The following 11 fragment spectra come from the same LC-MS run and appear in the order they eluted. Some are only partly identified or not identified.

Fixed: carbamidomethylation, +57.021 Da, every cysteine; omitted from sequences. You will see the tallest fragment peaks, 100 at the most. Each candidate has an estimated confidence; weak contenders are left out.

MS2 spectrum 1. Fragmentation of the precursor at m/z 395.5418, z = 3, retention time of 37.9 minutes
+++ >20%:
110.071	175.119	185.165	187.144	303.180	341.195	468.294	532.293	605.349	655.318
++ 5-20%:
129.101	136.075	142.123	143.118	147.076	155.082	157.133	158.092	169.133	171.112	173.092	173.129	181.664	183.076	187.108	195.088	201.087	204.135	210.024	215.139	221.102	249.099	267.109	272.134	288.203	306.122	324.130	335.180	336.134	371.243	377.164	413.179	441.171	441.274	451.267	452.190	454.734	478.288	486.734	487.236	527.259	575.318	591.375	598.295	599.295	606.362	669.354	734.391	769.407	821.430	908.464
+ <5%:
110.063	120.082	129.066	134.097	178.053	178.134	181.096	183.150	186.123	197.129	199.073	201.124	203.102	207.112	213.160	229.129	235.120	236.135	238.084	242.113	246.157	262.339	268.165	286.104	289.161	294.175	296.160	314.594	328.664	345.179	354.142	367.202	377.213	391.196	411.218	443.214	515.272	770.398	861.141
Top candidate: VISSEHPM[+15.9949]LR [0.99]
Taxon: Mycobacterium tuberculosis
Residues the ladder does not order: V1-I2, S4-E5, P7-M8
Ions assigned:
175.119,y1 +R
288.203,y2 +L
532.293,y4 +PM[+15.9949]
669.354,y5 +H
335.180,y5^2
443.214,y7^2 +SE
486.734,y8^2 +S
213.160,b2 +VI
158.092,y1-17
371.243,y3-64
468.294,y4-64
515.272,y4-17
605.349,y5-64
303.180,y5-64^2
734.391,y6-64
821.430,y7-64
411.218,y7-64^2
908.464,y8-64
454.734,y8-64^2
185.165,a2
336.134,internal SEH-18
354.142,internal SEH
441.171,internal SSEH
110.071,Imm-H
487.236,y8^2 M+1
Another precursor seems to contribute: TIEALGAGEHGK (3+, m/z 394.88): y2 204.135, b2 215.139, y3 341.195, y5 527.259, y6 598.295, y7 655.318

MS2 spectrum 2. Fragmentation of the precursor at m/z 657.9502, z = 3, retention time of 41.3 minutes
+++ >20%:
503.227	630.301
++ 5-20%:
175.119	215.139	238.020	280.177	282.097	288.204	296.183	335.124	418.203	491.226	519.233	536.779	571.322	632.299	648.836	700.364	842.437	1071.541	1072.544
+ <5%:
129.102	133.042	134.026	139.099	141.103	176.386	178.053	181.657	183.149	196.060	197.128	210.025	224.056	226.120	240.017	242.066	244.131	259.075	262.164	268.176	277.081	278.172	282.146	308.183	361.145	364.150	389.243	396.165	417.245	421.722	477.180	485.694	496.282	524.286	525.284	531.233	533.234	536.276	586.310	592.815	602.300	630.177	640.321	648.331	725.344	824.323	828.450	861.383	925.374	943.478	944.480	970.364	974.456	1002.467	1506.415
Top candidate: SNHGTCANQCPIVDAGDR [0.90]
Taxon: Mycobacterium tuberculosis
Residues the ladder does not order: S1-G4, T5-Q9, P11-I12, A15-D17
Ions assigned:
175.119,y1 +R
418.203,y4 +AGD
533.234,y5 +D
632.299,y6 +V
842.437,y8 +PI
421.722,y8^2
1002.467,y9 +C
396.165,b4
485.694,b9^2
477.180,b9-17^2
133.042,Imm-C(cam)
Another precursor seems to contribute: EIGADKEGPELR (2+, m/z 657.34): y2 288.204, y3 417.245, y5 571.322, y6 700.364, y10 1071.541

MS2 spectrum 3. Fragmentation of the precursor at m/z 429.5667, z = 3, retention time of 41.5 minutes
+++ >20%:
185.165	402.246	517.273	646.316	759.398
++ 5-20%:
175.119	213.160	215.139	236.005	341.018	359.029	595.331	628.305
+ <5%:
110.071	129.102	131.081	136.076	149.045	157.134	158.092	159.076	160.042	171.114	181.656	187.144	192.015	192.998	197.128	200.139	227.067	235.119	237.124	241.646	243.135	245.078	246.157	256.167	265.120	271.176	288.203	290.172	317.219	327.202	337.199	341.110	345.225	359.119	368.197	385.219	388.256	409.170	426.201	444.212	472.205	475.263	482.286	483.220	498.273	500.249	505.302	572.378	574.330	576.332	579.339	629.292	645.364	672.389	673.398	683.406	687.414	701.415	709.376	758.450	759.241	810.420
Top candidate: IVTYTNPSVHR [0.99]
Taxon: Mycobacterium tuberculosis
Residues the ladder does not order: I1-V2, T3-Y4, S8-H10
Ions assigned:
175.119,y1 +R
498.273,y4 +SVH
595.331,y5 +P
709.376,y6 +N
810.420,y7 +T
213.160,b2 +IV
158.092,y1-17
185.165,a2
110.071,Imm-H
136.076,Imm-Y
Another precursor seems to contribute: SAEALAAVK (2+, m/z 430.25): b2 159.076, y3 317.219, y4 388.256, y6 572.378, y7 701.415

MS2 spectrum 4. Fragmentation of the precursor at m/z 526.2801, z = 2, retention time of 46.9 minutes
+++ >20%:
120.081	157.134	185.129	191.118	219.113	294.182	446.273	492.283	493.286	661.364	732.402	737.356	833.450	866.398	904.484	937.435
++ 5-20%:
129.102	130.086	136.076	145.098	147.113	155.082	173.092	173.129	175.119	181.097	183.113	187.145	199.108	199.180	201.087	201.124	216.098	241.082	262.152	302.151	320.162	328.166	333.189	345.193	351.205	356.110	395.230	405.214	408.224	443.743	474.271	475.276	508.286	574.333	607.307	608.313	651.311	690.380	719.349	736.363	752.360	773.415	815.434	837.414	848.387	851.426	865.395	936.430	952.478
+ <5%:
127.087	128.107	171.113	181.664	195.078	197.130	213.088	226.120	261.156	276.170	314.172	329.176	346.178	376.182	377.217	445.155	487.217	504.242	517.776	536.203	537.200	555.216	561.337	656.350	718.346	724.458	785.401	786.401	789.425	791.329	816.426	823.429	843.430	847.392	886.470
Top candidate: FATASQLASR [0.99]
Taxon: Mycobacterium tuberculosis
Residues the ladder does not order: none
Ions assigned:
175.119,y1 +R
262.152,y2 +S
333.189,y3 +A
446.273,y4 +L
574.333,y5 +Q
661.364,y6 +S
732.402,y7 +A
833.450,y8 +T
904.484,y9 +A
219.113,b2 +FA
320.162,b3 +T
815.434,y8-18
816.426,y8-17
408.224,y8-18^2
886.470,y9-18
443.743,y9-18^2
302.151,b3-18
191.118,a2
120.081,Imm-F
Another precursor seems to contribute: LAEEDPTFK (2+, m/z 525.26): y1 147.113, b2 185.129, y2 294.182, b3 314.172, y3 395.230, y4 492.283, y5 607.307, y7 865.395, y8 936.430

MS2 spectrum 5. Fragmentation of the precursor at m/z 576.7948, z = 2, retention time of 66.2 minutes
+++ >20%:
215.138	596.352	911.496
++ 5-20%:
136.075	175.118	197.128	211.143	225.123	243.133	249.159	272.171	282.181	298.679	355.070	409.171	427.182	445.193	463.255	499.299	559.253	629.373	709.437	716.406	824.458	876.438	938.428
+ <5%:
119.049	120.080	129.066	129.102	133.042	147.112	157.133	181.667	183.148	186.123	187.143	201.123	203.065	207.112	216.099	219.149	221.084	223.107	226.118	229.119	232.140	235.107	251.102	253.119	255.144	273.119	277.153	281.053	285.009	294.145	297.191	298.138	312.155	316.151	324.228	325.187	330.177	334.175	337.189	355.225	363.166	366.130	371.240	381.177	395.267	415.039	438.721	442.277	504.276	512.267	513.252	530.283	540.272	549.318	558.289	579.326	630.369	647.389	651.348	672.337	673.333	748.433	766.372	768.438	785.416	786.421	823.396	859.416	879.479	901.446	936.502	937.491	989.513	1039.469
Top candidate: YLCSGGLNLR [0.90]
Taxon: Mycobacterium tuberculosis
Residues the ladder does not order: G5-L9
Ions assigned:
175.118,y1 +R
629.373,y6
716.406,y7 +S
876.438,y8 +C
438.721,y8^2
989.513,y9 +L
277.153,b2 +YL
859.416,y8-17
249.159,a2
133.042,Imm-C(cam)
136.075,Imm-Y
Another precursor seems to contribute: ELSDLPGAVPR (2+, m/z 577.32): b2 243.133, y2 272.171, y3 371.240, y4 442.277, b4 445.193, y5 499.299, y6 596.352, y7 709.437, y8 824.458, y9 911.496

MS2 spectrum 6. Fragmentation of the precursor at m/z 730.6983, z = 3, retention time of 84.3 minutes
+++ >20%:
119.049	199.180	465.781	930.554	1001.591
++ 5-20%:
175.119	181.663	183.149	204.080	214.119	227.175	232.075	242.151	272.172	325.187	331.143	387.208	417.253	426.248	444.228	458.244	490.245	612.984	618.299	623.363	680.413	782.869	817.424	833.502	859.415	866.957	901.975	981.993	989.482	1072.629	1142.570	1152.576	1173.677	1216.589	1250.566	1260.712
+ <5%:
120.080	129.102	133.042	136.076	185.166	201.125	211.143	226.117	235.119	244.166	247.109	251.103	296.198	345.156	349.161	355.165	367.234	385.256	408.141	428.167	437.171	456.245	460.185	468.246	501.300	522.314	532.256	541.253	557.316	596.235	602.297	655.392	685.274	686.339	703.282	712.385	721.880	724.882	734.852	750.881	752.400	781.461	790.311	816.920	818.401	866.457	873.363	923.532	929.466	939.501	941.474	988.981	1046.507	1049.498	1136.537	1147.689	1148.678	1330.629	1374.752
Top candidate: VNIEVAPHNPAMDALQPAM[+15.9949]R [0.90]
Residues the ladder does not order: V1-N2, I3-E4, P7-H8, P10-L15, P17-M19
Ions assigned:
175.119,y1 +R
490.245,y4 +PAM[+15.9949]
618.299,y5 +Q
1216.589,y11
1330.629,y12 +N
782.869,y14^2 +PH
818.401,y15^2 +A
988.981,y18^2 +IEV
214.119,b2 +VN
456.245,b4 +IE
426.248,y4-64
1152.576,y11-64
859.415,y16-17^2
989.482,y18^2 M+1
Another precursor seems to contribute: IICAVEENSTAAPPLTHIPR (3+, m/z 730.38): b2 227.175, y2 272.172, y3 385.256, b3 387.208, b4 458.244, y4 522.314, y5 623.363, y7 833.502, y8 930.554, y9 1001.591, y10 1072.629, y11 1173.677, y12 1260.712, y13 1374.752

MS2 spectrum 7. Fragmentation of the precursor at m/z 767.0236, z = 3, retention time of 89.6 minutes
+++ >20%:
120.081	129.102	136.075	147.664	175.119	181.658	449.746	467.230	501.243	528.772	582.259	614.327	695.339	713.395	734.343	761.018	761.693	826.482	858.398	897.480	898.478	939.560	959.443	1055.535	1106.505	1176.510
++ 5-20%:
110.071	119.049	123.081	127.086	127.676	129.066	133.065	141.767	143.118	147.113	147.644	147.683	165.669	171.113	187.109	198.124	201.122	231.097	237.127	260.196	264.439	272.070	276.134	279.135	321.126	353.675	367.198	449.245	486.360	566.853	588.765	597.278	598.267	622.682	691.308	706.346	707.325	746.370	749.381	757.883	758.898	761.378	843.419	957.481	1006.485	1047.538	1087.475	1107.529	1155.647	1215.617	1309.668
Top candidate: QCVNLHPDGTAFTYIDYER [0.90]
Taxon: Mycobacterium tuberculosis
Residues the ladder does not order: Q1-A11, Y17-E18
Ions assigned:
175.119,y1 +R
467.230,y3 +YE
582.259,y4 +D
695.339,y5 +I
858.398,y6 +Y
959.443,y7 +T
1106.505,y8 +F
597.278,b11^2
272.070,b2-17
598.267,b5-17
734.343,b6-18
1176.510,b11-17
588.765,b11-17^2
761.018,p-18^3
110.071,Imm-H
120.081,Imm-F
136.075,Imm-Y

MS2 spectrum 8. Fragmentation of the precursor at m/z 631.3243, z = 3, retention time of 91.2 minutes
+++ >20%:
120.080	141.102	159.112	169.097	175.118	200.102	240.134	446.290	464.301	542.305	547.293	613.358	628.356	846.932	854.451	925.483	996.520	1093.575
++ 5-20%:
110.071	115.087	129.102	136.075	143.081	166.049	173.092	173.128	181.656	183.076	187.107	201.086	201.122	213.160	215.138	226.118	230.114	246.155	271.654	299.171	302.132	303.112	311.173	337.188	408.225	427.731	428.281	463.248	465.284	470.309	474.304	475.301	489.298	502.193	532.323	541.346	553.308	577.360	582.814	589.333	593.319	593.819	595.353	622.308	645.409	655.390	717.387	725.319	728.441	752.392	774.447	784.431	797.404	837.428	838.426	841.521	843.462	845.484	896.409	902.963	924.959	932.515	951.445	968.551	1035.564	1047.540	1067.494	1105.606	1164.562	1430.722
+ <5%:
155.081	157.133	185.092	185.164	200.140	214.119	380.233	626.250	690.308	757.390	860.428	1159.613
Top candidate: AQVCAAWHIAELPAAAGR [0.99]
Taxon: Mycobacterium tuberculosis
Residues the ladder does not order: A1-Q2, A5-W7, I9-A10, P13-G17
Ions assigned:
175.118,y1 +R
542.305,y6
271.654,y6^2
655.390,y7 +L
784.431,y8 +E
968.551,y10 +IA
1105.606,y11 +H
553.308,y11^2
717.387,y14^2 +AAW
797.404,y15^2 +C
846.932,y16^2 +V
200.102,b2 +AQ
299.171,b3 +V
183.076,b2-17
110.071,Imm-H

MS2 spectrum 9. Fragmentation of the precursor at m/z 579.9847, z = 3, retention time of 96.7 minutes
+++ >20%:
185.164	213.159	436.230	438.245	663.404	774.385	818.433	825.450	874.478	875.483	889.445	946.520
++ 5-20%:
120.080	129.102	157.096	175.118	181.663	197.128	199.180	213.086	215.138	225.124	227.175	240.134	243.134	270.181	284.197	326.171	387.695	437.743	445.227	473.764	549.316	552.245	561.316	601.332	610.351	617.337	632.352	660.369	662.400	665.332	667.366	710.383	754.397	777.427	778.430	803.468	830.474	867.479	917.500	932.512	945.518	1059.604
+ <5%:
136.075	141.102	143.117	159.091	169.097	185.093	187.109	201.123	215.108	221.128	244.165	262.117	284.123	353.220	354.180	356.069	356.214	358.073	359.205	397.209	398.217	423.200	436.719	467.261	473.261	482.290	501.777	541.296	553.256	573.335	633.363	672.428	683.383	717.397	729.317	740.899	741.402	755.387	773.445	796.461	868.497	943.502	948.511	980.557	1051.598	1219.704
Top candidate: VGTFNPAALLHGSQGIR [0.90]
Taxon: Mycobacterium tuberculosis
Residues the ladder does not order: V1-G2, P6-A7, G12-I16
Ions assigned:
175.118,y1 +R
617.337,y6
754.397,y7 +H
867.479,y8 +L
980.557,y9 +L
1051.598,y10 +A
1219.704,y12 +PA
610.351,y12^2
667.366,y13^2 +N
740.899,y14^2 +F
157.096,b2 +VG
561.316,b11^2
601.332,y12-18^2
240.134,b3-18
129.102,a2
120.080,Imm-F
741.402,y14^2 M+1
Another precursor seems to contribute: VLAPDLIGFGR (2+, m/z 579.34): b2 213.159, b3 284.197, y4 436.230, y5 549.316, y6 662.400, y7 777.427, y8 874.478, y9 945.518

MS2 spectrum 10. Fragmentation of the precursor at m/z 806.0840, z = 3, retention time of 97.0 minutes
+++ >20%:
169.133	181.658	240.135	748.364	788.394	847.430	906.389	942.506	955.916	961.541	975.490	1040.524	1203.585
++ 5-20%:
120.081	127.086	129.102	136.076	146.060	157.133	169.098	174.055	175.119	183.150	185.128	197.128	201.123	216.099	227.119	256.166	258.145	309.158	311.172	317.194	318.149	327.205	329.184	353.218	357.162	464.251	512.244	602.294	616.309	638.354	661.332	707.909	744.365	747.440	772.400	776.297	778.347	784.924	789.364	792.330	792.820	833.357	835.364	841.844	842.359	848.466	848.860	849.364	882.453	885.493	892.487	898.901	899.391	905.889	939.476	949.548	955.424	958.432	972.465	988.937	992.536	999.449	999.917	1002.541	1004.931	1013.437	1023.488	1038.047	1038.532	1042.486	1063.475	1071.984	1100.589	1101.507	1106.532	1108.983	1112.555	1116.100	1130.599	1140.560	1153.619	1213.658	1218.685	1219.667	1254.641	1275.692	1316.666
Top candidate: GVTAPIAAAGYQLPMQVSSAADAAR [0.99]
Taxon: Mycobacterium tuberculosis
Residues the ladder does not order: G1-T3, P5-I6, A7-Q12, S19-D22
Ions assigned:
175.119,y1 +R
317.194,y3 +AA
661.332,y7
748.364,y8 +S
847.430,y9 +V
975.490,y10 +Q
1106.532,y11 +M
1203.585,y12 +P
602.294,y12^2
1316.666,y13 +L
939.476,y19^2
258.145,b3 +GVT
329.184,b4 +A
1100.589,b12
1213.658,b13 +L
240.135,b3-18
311.172,b4-18
129.102,a2
256.166,internal IAA
327.205,internal IAAA
353.218,internal APIA
357.162,internal PMQ
136.076,Imm-Y

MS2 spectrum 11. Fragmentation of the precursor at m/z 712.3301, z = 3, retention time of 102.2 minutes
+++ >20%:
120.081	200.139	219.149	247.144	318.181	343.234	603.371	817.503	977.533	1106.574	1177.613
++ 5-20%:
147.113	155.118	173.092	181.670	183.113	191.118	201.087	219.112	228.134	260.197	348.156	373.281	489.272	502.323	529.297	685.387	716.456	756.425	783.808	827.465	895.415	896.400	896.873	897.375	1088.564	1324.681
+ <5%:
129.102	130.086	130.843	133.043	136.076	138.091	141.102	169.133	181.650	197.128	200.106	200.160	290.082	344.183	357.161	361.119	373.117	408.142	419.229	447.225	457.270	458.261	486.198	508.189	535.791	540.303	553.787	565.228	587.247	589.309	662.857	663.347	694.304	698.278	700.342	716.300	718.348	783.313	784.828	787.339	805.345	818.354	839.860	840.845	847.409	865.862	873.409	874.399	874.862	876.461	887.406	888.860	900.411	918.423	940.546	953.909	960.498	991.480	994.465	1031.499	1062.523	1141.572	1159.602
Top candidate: NIYSNAEAMFVGAQYDVDK [0.65]; alternatively something else [0.35]
Ions assigned:
147.113,y1 +K
895.415,y8
228.134,b2 +NI
129.102,y1-18
130.086,y1-17
344.183,y3-17
200.139,a2
120.081,Imm-F
136.076,Imm-Y

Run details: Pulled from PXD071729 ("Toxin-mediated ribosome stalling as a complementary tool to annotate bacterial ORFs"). The origin of the sample is Mycobacterium tuberculosis H37Rv. Proteolytic enzyme: trypsin. Which instrument? Orbitrap Eclipse.